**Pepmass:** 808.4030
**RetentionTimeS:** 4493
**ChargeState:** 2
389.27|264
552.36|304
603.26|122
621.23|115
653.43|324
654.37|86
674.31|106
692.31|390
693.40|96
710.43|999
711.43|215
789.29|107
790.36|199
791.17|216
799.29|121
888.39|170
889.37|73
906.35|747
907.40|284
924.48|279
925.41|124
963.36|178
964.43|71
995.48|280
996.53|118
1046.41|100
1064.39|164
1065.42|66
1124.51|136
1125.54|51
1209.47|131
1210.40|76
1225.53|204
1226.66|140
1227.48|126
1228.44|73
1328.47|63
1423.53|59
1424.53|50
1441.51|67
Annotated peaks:
ion	m/z
y3	389.27
y4	552.36
b6-18	603.26
b6	621.23
y5	653.43
y5 iso1	654.37
b7-18	674.31
b7	692.31
b7 iso1	693.40
y6	710.43
y6 iso1	711.43
b8-18	789.29
precursor-18(2+)	799.29
b9-18	888.39
b9	906.35
y8	924.48
y8 iso1	925.41
b10	963.36
b10 iso1	964.43
y9	995.48
y9 iso1	996.53
b11-18	1046.41
b11	1064.39
b11 iso1	1065.42
y10	1124.51
y10 iso1	1125.54
b12-18	1209.47
b12-18 iso1	1210.40
y11	1225.53
y11 iso1	1226.66
b13	1328.47
b14-18	1423.53
b14-18 iso1	1424.53
b14	1441.51
First choice: GAYVTEADVGTYTIR
How sure: very strong
Theoretical neutral mass: 1614.7890 Da | Precursor error: +1.5 ppm | Matched intensity: 87% | Residues whose order the peaks leave open: G1-V4, D8-V9

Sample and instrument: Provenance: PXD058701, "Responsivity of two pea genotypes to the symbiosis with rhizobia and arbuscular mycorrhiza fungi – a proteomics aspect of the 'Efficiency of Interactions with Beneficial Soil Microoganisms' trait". The sample originates from Lathyrus oleraceus. Digest: trypsin. How were the spectra acquired? On LTQ Orbitrap, using CID. MS2 resolution: low (0.5 m/z tolerance).